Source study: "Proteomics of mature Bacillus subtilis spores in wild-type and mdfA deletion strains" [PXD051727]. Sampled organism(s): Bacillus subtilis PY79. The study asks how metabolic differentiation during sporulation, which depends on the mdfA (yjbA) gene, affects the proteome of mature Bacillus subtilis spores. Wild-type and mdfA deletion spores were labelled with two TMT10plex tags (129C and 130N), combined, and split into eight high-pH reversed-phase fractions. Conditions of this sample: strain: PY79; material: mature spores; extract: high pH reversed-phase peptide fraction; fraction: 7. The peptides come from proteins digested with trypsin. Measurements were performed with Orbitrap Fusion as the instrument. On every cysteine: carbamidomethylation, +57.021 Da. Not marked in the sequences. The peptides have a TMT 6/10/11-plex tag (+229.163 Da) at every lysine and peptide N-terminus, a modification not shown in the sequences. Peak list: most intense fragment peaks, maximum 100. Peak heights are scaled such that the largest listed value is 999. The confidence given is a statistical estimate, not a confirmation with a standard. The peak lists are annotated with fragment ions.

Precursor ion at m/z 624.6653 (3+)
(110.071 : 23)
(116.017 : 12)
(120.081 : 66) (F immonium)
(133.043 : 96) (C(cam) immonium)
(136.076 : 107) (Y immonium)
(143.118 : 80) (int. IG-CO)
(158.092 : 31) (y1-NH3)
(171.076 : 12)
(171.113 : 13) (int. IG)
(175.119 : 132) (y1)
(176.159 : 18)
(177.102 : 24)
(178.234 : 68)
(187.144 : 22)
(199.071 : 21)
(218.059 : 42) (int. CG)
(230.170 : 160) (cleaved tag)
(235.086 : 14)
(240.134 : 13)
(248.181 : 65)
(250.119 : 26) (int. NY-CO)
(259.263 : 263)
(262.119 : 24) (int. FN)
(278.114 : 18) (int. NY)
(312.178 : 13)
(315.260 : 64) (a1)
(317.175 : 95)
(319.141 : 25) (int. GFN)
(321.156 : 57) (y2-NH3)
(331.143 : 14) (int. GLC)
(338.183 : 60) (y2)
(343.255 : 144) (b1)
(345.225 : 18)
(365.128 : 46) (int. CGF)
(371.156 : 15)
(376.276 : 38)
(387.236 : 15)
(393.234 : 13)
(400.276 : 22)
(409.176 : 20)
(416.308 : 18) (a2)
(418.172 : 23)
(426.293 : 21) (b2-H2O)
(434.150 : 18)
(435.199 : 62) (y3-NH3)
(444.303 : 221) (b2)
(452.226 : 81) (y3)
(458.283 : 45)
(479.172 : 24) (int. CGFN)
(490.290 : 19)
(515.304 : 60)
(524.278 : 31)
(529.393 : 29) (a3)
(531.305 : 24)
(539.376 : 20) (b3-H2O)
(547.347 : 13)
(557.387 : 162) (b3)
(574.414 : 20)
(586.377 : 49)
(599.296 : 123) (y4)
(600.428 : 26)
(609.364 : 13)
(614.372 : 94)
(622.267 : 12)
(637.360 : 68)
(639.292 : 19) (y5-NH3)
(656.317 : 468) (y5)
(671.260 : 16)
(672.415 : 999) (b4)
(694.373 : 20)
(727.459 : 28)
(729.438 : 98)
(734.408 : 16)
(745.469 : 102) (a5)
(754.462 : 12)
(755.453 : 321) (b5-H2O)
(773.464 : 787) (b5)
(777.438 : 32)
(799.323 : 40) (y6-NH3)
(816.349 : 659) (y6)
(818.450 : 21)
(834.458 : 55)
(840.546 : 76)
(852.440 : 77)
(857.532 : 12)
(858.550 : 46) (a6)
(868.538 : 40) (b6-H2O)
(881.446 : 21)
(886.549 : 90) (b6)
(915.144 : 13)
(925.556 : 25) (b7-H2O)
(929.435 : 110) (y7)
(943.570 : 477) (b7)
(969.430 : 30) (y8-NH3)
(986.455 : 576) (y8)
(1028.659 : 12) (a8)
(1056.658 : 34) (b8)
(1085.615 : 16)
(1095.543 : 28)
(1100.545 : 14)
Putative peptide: LTLDTIGLCGFNYR
Est. probability: 99%
Mods: only the fixed ones
Chemical formula: C81[13C]4H135N20[15N]O24S
Theoretical neutral mass: 1870.9814 Da
Precursor mass error: -3.9 ppm
Explained intensity: 78%
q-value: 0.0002
Observed mass: 1870.974 Da